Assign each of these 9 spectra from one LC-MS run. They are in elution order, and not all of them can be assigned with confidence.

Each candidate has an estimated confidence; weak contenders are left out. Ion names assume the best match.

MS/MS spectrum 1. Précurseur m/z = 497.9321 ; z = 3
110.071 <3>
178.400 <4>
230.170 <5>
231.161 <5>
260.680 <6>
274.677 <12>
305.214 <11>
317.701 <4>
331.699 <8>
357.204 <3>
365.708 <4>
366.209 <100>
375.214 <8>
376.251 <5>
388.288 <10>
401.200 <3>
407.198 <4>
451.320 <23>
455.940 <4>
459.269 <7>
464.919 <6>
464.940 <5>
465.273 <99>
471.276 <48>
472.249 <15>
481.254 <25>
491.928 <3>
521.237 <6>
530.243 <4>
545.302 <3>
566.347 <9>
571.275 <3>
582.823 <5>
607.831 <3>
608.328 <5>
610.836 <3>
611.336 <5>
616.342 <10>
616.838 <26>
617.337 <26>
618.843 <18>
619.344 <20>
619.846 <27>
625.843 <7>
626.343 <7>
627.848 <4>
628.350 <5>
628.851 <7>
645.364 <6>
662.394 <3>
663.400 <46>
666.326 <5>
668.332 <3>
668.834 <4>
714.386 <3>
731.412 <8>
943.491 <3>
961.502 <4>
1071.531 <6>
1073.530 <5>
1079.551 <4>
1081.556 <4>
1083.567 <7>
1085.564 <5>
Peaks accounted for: {"451.320": "y1", "566.347": "y2", "663.400": "y3", "231.161": "b1^2", "274.677": "b2^2", "662.394": "b3", "331.699": "b3^2", "521.237": "b6^2", "645.364": "b3-NH3", "731.412": "b4-H3PO4", "366.209": "b4-H3PO4^2", "943.491": "b6-H3PO4", "472.249": "b6-H3PO4^2", "465.273": "precursor-H3PO4^3", "491.928": "precursor-H2O^3", "305.214": "intact tag"}
First choice: (tmtpro)-RSNS(ph)PDK(tmtpro)
How sure: confident, 99%
Not ruled out: -
Formula: C47[13C]14H105N14[15N]4O22P
Precursor neutral mass: 1490.774 Da

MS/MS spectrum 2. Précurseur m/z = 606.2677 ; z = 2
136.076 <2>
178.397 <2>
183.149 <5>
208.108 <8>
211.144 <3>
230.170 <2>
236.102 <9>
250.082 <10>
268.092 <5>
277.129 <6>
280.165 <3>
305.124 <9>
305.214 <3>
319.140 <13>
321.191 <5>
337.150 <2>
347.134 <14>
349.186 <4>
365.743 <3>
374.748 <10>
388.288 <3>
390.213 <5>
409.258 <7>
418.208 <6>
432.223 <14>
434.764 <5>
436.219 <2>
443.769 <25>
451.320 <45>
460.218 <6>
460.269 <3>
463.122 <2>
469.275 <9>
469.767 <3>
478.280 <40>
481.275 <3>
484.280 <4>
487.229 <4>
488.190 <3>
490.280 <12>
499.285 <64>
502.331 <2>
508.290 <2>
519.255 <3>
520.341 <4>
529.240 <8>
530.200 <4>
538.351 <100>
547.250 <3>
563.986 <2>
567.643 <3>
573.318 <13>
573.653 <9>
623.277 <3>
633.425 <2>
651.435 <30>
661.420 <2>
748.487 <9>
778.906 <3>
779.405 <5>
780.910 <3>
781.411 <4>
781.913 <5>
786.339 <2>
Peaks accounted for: {"451.320": "y1", "538.351": "y2", "651.435": "y3", "748.487": "y4", "374.748": "y4^2", "520.341": "y2-H2O", "633.425": "y3-H2O", "365.743": "y4-H2O^2", "409.258": "y5-H3PO4^2", "463.122": "b4-H3PO4", "305.214": "intact tag"}
First choice: (ac)-SS(ph)S(ph)PLSK(tmtpro)
How sure: leaning, 70%
Not ruled out: (ac)-S(ph)SS(ph)PLSK(tmtpro) (doubtful, 25%)
These differ only in where the modification sits.
Precursor neutral mass: 1210.521 Da

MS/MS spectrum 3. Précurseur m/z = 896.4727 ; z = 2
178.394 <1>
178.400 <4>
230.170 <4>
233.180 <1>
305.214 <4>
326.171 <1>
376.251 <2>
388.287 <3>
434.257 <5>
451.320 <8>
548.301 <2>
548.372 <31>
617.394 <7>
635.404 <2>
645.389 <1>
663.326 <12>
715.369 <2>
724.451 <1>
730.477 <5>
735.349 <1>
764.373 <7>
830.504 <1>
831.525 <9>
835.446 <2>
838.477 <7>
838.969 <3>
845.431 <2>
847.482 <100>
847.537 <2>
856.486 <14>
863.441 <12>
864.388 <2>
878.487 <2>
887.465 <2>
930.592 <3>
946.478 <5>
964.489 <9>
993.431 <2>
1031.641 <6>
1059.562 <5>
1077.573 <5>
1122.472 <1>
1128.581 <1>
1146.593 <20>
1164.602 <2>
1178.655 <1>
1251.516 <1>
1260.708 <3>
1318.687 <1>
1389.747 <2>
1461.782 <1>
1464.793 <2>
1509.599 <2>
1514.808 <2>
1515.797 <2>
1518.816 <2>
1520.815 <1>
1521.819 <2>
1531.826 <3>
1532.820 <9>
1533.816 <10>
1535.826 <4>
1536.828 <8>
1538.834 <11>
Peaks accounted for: {"451.320": "y1", "548.372": "y2", "715.369": "y3", "434.257": "b1", "548.301": "b2", "663.326": "b3", "764.373": "b4", "863.441": "b5", "964.489": "b6", "1077.573": "b7", "617.394": "y3-H3PO4", "730.477": "y4-H3PO4", "831.525": "y5-H3PO4", "930.592": "y6-H3PO4", "1031.641": "y7-H3PO4", "1260.708": "y9-H3PO4", "845.431": "b5-H2O", "946.478": "b6-H2O", "1059.562": "b7-H2O", "1146.593": "b8-H3PO4", "835.446": "a5", "847.482": "precursor-H3PO4^2", "887.465": "precursor-H2O^2", "305.214": "intact tag"}
First choice: (tmtpro)-ENDTVTIS(ph)PK(tmtpro)
How sure: confident, 99%
Not ruled out: -
Formula: C62[13C]14H129N14[15N]4O28P
Precursor neutral mass: 1790.931 Da

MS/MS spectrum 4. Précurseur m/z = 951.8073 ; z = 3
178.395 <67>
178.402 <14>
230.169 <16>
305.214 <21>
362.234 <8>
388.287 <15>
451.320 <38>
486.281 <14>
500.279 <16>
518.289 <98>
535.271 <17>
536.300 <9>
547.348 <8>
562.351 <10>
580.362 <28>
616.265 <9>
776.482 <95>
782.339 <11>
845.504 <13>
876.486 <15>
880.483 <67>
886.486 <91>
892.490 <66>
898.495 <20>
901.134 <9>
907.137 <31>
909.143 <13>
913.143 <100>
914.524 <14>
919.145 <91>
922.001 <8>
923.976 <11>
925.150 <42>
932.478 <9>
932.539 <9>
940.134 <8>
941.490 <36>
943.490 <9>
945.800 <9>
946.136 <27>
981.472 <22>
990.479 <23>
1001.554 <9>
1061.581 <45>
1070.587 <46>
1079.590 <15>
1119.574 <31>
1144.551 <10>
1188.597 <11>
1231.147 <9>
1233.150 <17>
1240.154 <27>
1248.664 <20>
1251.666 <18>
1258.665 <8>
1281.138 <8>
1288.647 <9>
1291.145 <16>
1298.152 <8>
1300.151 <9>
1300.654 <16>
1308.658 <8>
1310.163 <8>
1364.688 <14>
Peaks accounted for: {"451.320": "y1", "580.362": "y2", "776.482": "y4", "943.490": "y5", "1119.574": "y18^2", "362.234": "b1", "616.265": "b3", "535.271": "b7^2", "562.351": "y2-H2O", "845.504": "y5-H3PO4", "932.539": "y6-H3PO4", "922.001": "y15-H3PO4^2", "1070.587": "y18-H3PO4^2", "518.289": "b3-H3PO4", "782.339": "b5-H2O", "486.281": "b7-H3PO4^2", "990.479": "b17-H3PO4^2", "919.145": "precursor-H3PO4^3", "945.800": "precursor-H2O^3", "946.136": "precursor-NH3^3", "305.214": "intact tag"}
First choice: (tmtpro)-GSS(ph)PSIRPIQGSQGSSS(ph)PVEK(tmtpro)
How sure: leaning, 80%
Not ruled out: (tmtpro)-GS(ph)SPSIRPIQGSQGSSS(ph)PVEK(tmtpro) (doubtful, 5%)
These differ only in where the modification sits.
Precursor neutral mass: 2852.400 Da

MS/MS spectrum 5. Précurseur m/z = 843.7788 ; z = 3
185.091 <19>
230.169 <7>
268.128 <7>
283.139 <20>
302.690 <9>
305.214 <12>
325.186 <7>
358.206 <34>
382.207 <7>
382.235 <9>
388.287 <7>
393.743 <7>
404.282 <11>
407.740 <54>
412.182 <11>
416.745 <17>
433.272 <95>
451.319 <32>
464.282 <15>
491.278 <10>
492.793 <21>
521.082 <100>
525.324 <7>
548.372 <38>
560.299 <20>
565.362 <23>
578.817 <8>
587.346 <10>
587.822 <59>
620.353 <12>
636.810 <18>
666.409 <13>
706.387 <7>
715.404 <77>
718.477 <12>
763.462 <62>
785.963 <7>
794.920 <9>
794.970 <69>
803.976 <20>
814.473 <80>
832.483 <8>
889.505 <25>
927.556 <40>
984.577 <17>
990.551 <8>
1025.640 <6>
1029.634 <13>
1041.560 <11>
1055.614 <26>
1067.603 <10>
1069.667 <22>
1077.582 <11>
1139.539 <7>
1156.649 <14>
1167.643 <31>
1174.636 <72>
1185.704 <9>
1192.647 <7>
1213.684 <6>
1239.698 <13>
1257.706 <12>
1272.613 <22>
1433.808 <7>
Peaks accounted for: {"451.319": "y1", "565.362": "y2", "666.409": "y3", "763.462": "y4", "382.235": "y4^2", "1272.613": "y9", "636.810": "y9^2", "433.272": "b1", "587.346": "b3", "715.404": "b4", "814.473": "b5", "927.556": "b6", "984.577": "b7", "1055.614": "b8", "1257.706": "b10", "832.483": "y5-H3PO4", "416.745": "y5-H3PO4^2", "889.505": "y6-H3PO4", "990.551": "y7-H3PO4", "1077.582": "y8-H3PO4", "1174.636": "y9-H3PO4", "587.822": "y9-H3PO4^2", "1239.698": "b10-H2O", "185.091": "int PS", "283.139": "int PGQ", "382.207": "int PGQV", "305.214": "intact tag"}
First choice: (tmtpro)-QPGQVIGATTPSTGS(ph)PTNK(tmtpro)
How sure: confident, 99%
Not ruled out: -
Formula: C93[13C]14H180N25[15N]4O38P
Precursor neutral mass: 2528.315 Da

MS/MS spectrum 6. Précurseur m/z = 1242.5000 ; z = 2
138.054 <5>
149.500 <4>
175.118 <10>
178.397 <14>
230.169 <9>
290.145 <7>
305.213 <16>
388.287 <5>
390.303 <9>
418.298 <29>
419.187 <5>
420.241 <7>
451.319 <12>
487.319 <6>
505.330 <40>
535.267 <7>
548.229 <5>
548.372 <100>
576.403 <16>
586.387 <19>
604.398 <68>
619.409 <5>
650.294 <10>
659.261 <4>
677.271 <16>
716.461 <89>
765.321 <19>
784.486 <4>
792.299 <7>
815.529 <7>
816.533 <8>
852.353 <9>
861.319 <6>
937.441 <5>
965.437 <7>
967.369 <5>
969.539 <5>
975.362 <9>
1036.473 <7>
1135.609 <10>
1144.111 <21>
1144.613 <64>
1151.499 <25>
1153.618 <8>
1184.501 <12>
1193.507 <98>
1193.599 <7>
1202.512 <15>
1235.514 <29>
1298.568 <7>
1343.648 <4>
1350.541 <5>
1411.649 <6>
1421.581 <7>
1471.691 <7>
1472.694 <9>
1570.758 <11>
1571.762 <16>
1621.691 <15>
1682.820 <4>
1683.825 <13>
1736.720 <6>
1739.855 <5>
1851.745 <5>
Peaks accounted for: {"175.118": "y1", "290.145": "y2", "419.187": "y3", "548.229": "y4", "677.271": "y5", "792.299": "y6", "975.362": "y16^2", "420.241": "b1", "535.267": "b2", "650.294": "b3", "765.321": "b4", "852.353": "b5", "965.437": "b6", "1036.473": "b7", "1151.499": "b8", "1298.568": "b9", "1411.649": "b10", "659.261": "y5-H2O", "861.319": "y7-H3PO4", "1235.514": "y10-H3PO4", "1350.541": "y11-H3PO4", "1421.581": "y12-H3PO4", "1621.691": "y14-H3PO4", "1736.720": "y15-H3PO4", "1851.745": "y16-H3PO4", "937.441": "a6", "1193.507": "precursor-H3PO4^2", "305.213": "intact tag"}
First choice: (tmtpro)-DDDDSIADFLNS(ph)DEEEDR
How sure: confident, 99%
Not ruled out: -
Formula: C91[13C]7H148N23[15N]2O48P
Precursor neutral mass: 2482.985 Da

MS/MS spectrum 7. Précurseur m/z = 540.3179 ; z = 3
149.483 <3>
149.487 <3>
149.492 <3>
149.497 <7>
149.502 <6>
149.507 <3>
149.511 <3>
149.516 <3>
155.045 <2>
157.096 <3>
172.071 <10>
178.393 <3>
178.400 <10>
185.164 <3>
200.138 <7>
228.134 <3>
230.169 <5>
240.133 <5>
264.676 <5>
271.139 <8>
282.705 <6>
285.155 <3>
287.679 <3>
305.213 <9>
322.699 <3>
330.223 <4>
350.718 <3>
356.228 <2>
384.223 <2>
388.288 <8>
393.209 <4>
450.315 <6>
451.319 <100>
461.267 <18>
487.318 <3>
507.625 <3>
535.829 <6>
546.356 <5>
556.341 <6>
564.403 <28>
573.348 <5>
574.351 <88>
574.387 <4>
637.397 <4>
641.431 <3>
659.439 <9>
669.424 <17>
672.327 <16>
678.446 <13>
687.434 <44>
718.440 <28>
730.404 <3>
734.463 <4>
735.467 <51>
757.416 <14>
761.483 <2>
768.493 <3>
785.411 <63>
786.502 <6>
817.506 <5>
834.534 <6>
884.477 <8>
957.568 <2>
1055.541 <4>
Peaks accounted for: {"451.319": "y1", "564.403": "y2", "282.705": "y2^2", "678.446": "y3", "735.467": "y4", "834.534": "y5", "672.327": "b3", "785.411": "b4", "884.477": "b5", "1055.541": "b7", "718.440": "y4-NH3", "817.506": "y5-NH3", "461.267": "b2-H3PO4", "574.351": "b3-H3PO4", "687.434": "b4-H3PO4", "786.502": "b5-H3PO4", "957.568": "b7-H3PO4", "757.416": "a4", "157.096": "int VG", "172.071": "int GN", "200.138": "int NL-CO", "228.134": "int NL", "271.139": "int VGN", "285.155": "int GNL", "384.223": "int LVGN", "305.213": "intact tag"}
First choice: (tmtpro)-SS(ph)LLVGNLK(tmtpro)
How sure: leaning, 75%
Not ruled out: (tmtpro)-S(ph)SLLVGNLK(tmtpro) (doubtful, 25%)
These differ only in where the modification sits.
Precursor neutral mass: 1617.932 Da

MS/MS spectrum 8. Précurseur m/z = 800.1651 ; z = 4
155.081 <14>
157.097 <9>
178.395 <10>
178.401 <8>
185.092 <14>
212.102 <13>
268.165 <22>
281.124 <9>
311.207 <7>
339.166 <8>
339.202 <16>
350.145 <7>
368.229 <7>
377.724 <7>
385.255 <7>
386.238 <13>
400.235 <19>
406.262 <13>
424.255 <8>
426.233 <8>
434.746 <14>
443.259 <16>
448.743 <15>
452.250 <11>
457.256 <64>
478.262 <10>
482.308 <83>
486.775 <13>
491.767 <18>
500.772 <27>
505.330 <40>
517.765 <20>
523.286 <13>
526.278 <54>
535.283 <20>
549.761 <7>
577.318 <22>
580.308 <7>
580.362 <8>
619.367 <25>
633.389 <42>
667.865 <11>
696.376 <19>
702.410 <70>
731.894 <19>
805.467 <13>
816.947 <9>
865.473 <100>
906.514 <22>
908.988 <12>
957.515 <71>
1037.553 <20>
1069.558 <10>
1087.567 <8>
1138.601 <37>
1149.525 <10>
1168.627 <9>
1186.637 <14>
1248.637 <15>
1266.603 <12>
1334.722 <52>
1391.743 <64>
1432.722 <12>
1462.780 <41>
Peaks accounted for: {"385.255": "y3", "482.308": "y4", "619.367": "y5", "805.467": "y7", "906.514": "y8", "1037.553": "y9", "1138.601": "y10", "1334.722": "y12", "667.865": "y12^2", "1391.743": "y13", "696.376": "y13^2", "1462.780": "y14", "731.894": "y14^2", "816.947": "y16^2", "865.473": "y17^2", "577.318": "y17^3", "908.988": "y18^2", "957.515": "y19^2", "406.262": "b1", "505.330": "b2", "633.389": "b3", "368.229": "y3-NH3", "702.410": "b4-H3PO4", "1087.567": "b8-H3PO4", "1186.637": "b9-H3PO4", "1266.603": "b9-H2O", "155.081": "int PG", "157.097": "int PS-CO", "185.092": "int PS", "212.102": "int PN", "268.165": "int PGL", "339.166": "int PSPG", "339.202": "int PGLA", "452.250": "int PSPGL", "523.286": "int PSPGLA"}
First choice: (tmtpro)-TVQS(ph)PNSSVPSPGLAGPVTMTSVHPPIR
How sure: confident, 99%
Not ruled out: -
Formula: C130[13C]7H227N36[15N]2O45PS
Precursor neutral mass: 3196.631 Da

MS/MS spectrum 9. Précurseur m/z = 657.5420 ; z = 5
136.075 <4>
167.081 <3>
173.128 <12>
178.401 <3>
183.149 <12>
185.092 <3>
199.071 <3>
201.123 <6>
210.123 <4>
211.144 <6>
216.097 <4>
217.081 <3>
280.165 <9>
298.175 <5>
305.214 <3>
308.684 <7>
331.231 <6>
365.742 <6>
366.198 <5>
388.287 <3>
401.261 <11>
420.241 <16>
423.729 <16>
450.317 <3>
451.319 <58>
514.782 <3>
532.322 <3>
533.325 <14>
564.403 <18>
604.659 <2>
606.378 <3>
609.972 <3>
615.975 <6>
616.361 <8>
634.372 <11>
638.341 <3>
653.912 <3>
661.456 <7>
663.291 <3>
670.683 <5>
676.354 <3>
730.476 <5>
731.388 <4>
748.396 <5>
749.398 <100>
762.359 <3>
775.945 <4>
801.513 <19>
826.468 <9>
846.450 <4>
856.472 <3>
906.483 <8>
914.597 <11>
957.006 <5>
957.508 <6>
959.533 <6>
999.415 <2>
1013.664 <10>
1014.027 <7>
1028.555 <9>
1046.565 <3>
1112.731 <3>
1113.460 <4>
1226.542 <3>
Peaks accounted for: {"451.319": "y1", "564.403": "y2", "661.456": "y3", "331.231": "y3^2", "420.241": "b1", "533.325": "b2", "634.372": "b3", "749.398": "b4", "846.450": "b5", "959.533": "b6", "1046.565": "b7", "730.476": "y4-H3PO4", "365.742": "y4-H3PO4^2", "801.513": "y5-H3PO4", "401.261": "y5-H3PO4^2", "914.597": "y6-H3PO4", "1013.664": "y7-H3PO4", "1112.731": "y8-H3PO4", "653.912": "y10-H3PO4^2", "775.945": "y12-H3PO4^2", "826.468": "y13-H3PO4^2", "906.483": "y14-H3PO4^2", "957.006": "y15-H3PO4^2", "1014.027": "y16-H3PO4^2", "616.361": "b3-H2O", "731.388": "b4-H2O", "1028.555": "b7-H2O", "606.378": "a3", "173.128": "int LS-CO", "183.149": "int PL-CO", "199.071": "int TD-H2O", "201.123": "int LS", "211.144": "int PL", "216.097": "int NT", "217.081": "int TD", "280.165": "int PLS-H2O", "298.175": "int PLS", "305.214": "intact tag", "957.508": "y15-H3PO4^2+i"}
First choice: (tmtpro)-DITDPLSLNTC(cam)TDEGHVVLAS(ph)PLK(tmtpro)
How sure: confident, 99%
Not ruled out: -
Formula: C127[13C]14H234N31[15N]4O49PS
Precursor neutral mass: 3282.674 Da

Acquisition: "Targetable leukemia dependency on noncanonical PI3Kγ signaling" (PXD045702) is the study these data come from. Sample species: Homo sapiens. The sample: extract: phosphopeptide enrichment (Fe-NTA). Proteolytic enzyme: trypsin. Measured on Orbitrap Fusion Lumos (HCD).